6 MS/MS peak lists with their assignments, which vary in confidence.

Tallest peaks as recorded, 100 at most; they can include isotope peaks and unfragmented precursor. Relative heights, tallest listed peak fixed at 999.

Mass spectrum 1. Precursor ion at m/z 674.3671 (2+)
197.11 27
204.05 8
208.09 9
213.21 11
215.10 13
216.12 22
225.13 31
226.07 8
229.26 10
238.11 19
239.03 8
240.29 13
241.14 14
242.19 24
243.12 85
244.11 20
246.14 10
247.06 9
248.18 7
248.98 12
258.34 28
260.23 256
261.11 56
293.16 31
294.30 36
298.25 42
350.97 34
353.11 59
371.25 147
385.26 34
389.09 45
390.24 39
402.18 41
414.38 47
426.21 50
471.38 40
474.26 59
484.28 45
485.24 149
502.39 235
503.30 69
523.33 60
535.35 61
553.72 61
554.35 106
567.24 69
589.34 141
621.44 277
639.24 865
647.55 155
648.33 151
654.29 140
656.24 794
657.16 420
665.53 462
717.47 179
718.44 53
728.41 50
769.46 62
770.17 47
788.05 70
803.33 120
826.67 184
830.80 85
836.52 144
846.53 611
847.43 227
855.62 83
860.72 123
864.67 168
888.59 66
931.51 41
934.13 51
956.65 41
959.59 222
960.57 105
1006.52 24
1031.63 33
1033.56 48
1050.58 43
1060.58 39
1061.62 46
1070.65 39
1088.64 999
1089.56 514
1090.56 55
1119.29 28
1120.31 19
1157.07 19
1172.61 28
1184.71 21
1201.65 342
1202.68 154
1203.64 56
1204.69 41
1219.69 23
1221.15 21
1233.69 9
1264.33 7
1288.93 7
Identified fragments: b8+ = 1088.64, b6+ = 846.53, b8+ 13C = 1089.56, prec-H2O++ = 665.53, b9+ = 1201.65, y2+ = 260.23, y4+ = 502.39, b6+ 13C = 847.43, b7+ = 959.59, b5+ = 717.47, b9+ 13C = 1202.68, y3-H2O+ = 371.25, b4+ = 554.35, b7+ 13C = 960.57, y4+ 13C = 503.30, b5+ 13C = 718.44, b3+ = 426.21, y8-NH3+ = 1033.56, y8+ = 1050.58, b2+ = 298.25, a8+ = 1060.58, b8-H2O+ = 1070.65, y2-H2O+ = 242.19, b9-NH3+ = 1184.71
Proposed peptide: [Formyl]-LRQQYEIELK, probability 0.75 or something else, probability 0.25

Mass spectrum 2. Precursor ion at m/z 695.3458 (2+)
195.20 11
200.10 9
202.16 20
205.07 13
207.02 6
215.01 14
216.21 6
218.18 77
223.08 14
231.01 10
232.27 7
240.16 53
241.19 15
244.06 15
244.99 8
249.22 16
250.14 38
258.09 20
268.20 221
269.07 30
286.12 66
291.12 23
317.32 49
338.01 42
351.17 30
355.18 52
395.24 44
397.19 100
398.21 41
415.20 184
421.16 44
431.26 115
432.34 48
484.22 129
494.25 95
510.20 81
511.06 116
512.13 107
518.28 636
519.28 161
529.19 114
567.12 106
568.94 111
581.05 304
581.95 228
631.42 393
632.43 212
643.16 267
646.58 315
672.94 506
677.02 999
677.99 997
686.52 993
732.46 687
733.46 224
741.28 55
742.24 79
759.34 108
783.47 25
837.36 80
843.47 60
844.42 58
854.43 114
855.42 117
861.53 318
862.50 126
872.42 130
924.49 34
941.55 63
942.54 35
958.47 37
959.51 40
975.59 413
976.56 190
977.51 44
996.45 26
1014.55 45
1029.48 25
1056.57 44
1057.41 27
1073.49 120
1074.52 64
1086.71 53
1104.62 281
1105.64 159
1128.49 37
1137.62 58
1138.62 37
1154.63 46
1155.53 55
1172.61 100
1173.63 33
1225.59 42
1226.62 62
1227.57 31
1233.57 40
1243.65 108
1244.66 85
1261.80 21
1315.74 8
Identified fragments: prec-H2O++ = 686.52, y7+ = 732.46, y5+ = 518.28, y9+ = 975.59, y6+ = 631.42, y8+ = 861.53, y10+ = 1104.62, y7+ 13C = 733.46, b2-H2O+ = 268.20, y6+ 13C = 632.43, y9+ 13C = 976.56, b3+ = 415.20, y5+ 13C = 519.28, y10+ 13C = 1105.64, b7+ = 872.42, y8+ 13C = 862.50, b9+ = 1073.49, b7-NH3+ = 855.42, y4+ = 431.26, b7-H2O+ = 854.43, b4+ = 529.19, b11+ = 1243.65, b6+ = 759.34, b3-H2O+ = 397.19, b10+ = 1172.61, b11+ 13C = 1244.66, b6-NH3+ = 742.24, y2+ = 218.18, b2+ = 286.12, b9+ 13C = 1074.52, b8-H2O+ = 941.55, b11-NH3+ = 1226.62, y8-H2O+ = 843.47, b6-H2O+ = 741.28, b10-NH3+ = 1155.53, y3+ = 317.32, b10-H2O+ = 1154.63, b9-NH3+ = 1056.57, b11-H2O+ = 1225.59, y11+ = 1233.57, b8+ = 959.51, y9-NH3+ = 958.47, b10+ 13C = 1173.63, b11-NH3+ 13C = 1227.57, b9-NH3+ 13C = 1057.41, a2+ = 258.09
Proposed peptide: [Formyl]-KEENETISNVAK, probability 0.85 or K[Formyl]EENETISNVAK, probability 0.05
Positional isomers that this scan does not fully resolve.
Backbone bonds with an ion: 11 of 11

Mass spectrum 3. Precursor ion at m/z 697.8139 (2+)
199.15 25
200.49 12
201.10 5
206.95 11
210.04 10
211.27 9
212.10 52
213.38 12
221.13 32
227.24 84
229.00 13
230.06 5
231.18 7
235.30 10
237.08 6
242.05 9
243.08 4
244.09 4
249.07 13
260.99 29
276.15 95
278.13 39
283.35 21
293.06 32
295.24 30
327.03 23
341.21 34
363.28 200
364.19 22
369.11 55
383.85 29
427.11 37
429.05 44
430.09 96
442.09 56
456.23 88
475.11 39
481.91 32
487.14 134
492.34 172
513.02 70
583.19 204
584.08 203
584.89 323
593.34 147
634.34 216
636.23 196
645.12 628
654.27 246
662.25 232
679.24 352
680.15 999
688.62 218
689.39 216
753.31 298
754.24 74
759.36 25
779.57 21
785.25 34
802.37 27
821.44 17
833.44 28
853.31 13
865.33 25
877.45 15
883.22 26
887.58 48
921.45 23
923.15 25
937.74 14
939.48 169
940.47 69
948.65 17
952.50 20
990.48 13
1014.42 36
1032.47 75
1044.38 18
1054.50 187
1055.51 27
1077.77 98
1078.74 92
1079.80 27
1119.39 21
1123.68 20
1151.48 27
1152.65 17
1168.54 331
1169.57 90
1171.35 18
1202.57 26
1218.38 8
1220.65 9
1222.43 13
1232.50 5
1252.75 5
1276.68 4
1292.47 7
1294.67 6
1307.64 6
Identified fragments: y9+ = 1168.54, y9++ = 584.89, y6+ = 753.31, y3+ = 363.28, y8+ = 1054.50, y4+ = 492.34, y7+ = 939.48, y5+ = 593.34, y2+ = 276.15, y9+ 13C = 1169.57, b4+ = 456.23, b2+ = 227.24, b8+ = 1032.47, y6+ 13C = 754.24, y7+ 13C = 940.47, b8-H2O+ = 1014.42, b3+ = 341.21, b6+ = 802.37, y8+ 13C = 1055.51, y9-NH3+ = 1151.48, b10-H2O+ = 1202.57, y7-H2O+ = 921.45, y3+ 13C = 364.19, b9+ = 1119.39, y9-NH3+ 13C = 1152.65
Proposed peptide: LLNDE[Carbamidomethyl]C[Carbamidomethyl]TESTR, probability 0.70 or something else, probability 0.30

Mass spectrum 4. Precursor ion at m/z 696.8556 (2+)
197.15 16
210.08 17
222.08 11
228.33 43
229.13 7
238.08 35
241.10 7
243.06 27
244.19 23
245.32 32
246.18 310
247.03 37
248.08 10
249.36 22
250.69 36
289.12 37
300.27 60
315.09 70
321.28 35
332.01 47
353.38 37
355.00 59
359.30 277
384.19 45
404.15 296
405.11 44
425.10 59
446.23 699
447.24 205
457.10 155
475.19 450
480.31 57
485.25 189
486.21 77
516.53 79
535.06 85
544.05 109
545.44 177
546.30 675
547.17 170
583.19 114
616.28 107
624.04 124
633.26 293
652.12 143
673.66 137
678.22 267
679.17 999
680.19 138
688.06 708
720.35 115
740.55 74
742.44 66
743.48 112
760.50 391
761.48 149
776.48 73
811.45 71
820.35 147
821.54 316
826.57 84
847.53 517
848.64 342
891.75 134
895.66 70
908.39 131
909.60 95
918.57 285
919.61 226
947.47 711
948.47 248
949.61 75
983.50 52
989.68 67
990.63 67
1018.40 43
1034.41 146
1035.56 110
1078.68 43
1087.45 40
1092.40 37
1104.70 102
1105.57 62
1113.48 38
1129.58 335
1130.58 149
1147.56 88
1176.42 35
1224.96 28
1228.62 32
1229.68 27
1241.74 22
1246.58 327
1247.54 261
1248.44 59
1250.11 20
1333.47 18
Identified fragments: b9+ = 947.47, prec-H2O++ = 688.06, y4+ = 446.23, b5+ = 546.30, y8+ = 847.53, b4+ = 475.19, y7+ = 760.50, y8+ 13C = 848.64, b11-H2O+ = 1129.58, b12+ = 1246.58, y2+ = 246.18, b3+ = 404.15, b6+ = 633.26, y9+ = 918.57, y3+ = 359.30, b12+ 13C = 1247.54, b9+ 13C = 948.47, y5+ = 545.44, b5+ 13C = 547.17, b4-H2O+ = 457.10, y7+ 13C = 761.48, a8+ = 820.35, b10+ = 1034.41, b7+ = 720.35, y7-NH3+ = 743.48, b10+ 13C = 1035.56, y11-H2O++ = 544.05, y11+ = 1104.70, b11+ = 1147.56, y10+ = 989.68, y7-H2O+ = 742.44, y11+ 13C = 1105.57, b3+ 13C = 405.11, b2+ = 289.12, b12-H2O+ = 1228.62
Proposed peptide: [Formyl]-M[Oxidation]LDAASSQVSIVK, probability 0.90
Backbone bonds with an ion: 11 of 12

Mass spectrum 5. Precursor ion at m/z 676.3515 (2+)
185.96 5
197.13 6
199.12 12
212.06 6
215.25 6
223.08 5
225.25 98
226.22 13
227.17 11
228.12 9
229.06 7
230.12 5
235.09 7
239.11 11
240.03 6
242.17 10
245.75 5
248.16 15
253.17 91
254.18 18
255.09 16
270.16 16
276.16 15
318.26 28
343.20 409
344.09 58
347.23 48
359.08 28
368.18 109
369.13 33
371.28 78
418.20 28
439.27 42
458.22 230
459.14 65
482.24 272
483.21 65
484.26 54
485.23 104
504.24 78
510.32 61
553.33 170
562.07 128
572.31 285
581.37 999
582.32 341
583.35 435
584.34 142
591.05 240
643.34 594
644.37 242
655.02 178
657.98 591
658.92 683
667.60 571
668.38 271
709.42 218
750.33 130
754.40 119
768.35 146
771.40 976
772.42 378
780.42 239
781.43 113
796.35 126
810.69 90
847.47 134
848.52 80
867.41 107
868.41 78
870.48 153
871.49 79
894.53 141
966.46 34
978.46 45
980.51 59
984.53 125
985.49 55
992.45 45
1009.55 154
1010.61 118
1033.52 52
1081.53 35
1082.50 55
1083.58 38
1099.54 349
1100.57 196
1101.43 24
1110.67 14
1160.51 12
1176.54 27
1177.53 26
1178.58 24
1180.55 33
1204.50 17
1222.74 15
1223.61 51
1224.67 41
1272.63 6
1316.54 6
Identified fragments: b5+ = 581.37, y7+ = 771.40, y6+ = 643.34, prec-H2O++ = 667.60, y3+ = 343.20, y7+ 13C = 772.42, y10+ = 1099.54, b5+ 13C = 582.32, y5+ = 572.31, b4+ = 482.24, y6+ 13C = 644.37, b7+ = 780.42, y4+ = 458.22, b6+ = 709.42, y10+ 13C = 1100.57, a5+ = 553.33, b9+ = 1009.55, y8+ = 870.48, b8+ = 894.53, y9+ = 984.53, y7-NH3+ = 754.40, b9+ 13C = 1010.61, b7+ 13C = 781.43, b3+ = 368.18, a2+ = 225.25, b2+ = 253.17, y8+ 13C = 871.49, y4+ 13C = 459.14, b4+ 13C = 483.21, y10-NH3+ = 1082.50, y9+ 13C = 985.49, b9-NH3+ = 992.45, y10-NH3+ 13C = 1083.58, y10-H2O+ = 1081.53, y9-H2O+ = 966.46, b3+ 13C = 369.13
Proposed peptide: [Delta:H(2)C(2)]-LLDNVQANDPAR, probability 0.90
Backbone bonds with an ion: 8 of 11

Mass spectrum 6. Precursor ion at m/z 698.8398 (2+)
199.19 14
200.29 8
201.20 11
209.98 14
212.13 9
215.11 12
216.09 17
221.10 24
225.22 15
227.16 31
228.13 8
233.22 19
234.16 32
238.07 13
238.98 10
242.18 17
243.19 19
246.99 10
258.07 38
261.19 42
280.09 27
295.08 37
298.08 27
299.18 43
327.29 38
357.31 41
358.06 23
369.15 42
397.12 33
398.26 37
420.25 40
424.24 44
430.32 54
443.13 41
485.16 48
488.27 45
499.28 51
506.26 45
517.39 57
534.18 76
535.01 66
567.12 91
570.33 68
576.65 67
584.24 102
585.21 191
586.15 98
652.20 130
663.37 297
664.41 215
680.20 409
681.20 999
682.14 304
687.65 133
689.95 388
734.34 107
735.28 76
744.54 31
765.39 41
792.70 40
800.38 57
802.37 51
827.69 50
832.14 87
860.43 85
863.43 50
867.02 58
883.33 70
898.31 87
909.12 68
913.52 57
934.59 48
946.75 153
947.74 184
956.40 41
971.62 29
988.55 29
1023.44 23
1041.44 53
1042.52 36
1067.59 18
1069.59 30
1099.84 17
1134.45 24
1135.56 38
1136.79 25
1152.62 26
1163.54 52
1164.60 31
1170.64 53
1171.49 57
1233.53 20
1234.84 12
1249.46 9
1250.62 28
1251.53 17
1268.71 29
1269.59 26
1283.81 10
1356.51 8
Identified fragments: prec-H2O++ = 689.95, y5+ = 663.37, b6+ = 734.34, y4+ = 534.18, y7+ = 913.52, y6+ = 800.38, y8+ = 1041.44, b9+ = 1163.54, b7+ = 863.43, y3+ = 420.25, a9+ = 1135.56, y8+ 13C = 1042.52, y2+ = 234.16, b2+ = 227.16, b9+ 13C = 1164.60, b10+ = 1250.62, y8-H2O+ = 1023.44, b10+ 13C = 1251.53
Proposed peptide: ILEQIDENWSK, carrying a sodium ion in place of a proton (+21.982 Da) at an undetermined site, probability 0.90

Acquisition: Source organism: Saccharomyces cerevisiae. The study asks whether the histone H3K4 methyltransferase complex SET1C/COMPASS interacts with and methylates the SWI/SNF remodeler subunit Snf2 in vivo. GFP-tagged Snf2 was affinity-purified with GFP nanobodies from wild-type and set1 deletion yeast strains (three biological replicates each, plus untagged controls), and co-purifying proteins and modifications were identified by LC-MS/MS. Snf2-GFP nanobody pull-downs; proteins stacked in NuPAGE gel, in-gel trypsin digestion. Peptides were produced with trypsin as the protease. Measured on Orbitrap Fusion. Fragment m/z values are accurate only to about 0.5.